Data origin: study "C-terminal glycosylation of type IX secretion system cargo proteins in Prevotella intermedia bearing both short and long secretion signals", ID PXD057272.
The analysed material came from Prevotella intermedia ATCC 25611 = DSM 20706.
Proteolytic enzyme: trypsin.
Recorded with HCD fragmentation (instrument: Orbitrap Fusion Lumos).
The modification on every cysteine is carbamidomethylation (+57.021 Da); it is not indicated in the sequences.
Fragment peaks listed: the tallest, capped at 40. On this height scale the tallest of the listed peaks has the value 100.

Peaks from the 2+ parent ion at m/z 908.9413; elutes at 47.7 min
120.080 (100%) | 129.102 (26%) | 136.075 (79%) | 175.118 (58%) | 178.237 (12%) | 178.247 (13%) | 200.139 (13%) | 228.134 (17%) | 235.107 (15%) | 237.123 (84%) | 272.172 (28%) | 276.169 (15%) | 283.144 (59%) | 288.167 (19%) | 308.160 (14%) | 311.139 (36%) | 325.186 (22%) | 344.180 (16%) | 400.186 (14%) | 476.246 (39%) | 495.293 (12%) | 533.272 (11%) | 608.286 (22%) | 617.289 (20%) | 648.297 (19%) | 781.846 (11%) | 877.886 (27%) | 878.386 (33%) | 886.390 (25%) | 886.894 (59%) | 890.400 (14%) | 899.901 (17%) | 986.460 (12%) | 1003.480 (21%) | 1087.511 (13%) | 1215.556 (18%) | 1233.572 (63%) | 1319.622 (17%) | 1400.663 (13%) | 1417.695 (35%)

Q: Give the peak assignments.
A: 237.123 y2 +FA, 400.186 y3 +Y, 276.169 b2 +FK, 533.272 b4 +EQ, 648.297 b5 +D, 890.400 b7 +QN, 1003.480 b8 +L, 1233.572 b10 +TE, 617.289 b10 2+, 1417.695 b12 +IA, 986.460 b8-NH3, 1087.511 b9-NH3, 1215.556 b10-H2O, 608.286 b10-H2O 2+, 1400.663 b12-NH3, 200.139 internal NL-CO, 228.134 internal NL, 235.107 internal AY, 283.144 internal YF-CO, 311.139 internal YF, 344.180 internal LTE, 120.080 immonium F, 136.075 immonium Y

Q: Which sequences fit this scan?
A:
#1 FKEQDQNLTEIAYFA | firm

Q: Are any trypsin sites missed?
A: 1, namely after K2.

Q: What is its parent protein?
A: TPR domain protein (CUB97_02315, A0A0S3UIL2), residues 177 to 191; the same sequence is also encoded elsewhere (other genes: 10).

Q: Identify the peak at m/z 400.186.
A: The ion y3 gives the peak at m/z 400.186; it corresponds to the last 3 residues (YFA), charge 1+.

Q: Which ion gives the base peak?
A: Assignment for m/z 120.080: immonium F, i.e. the immonium ion of phenylalanine.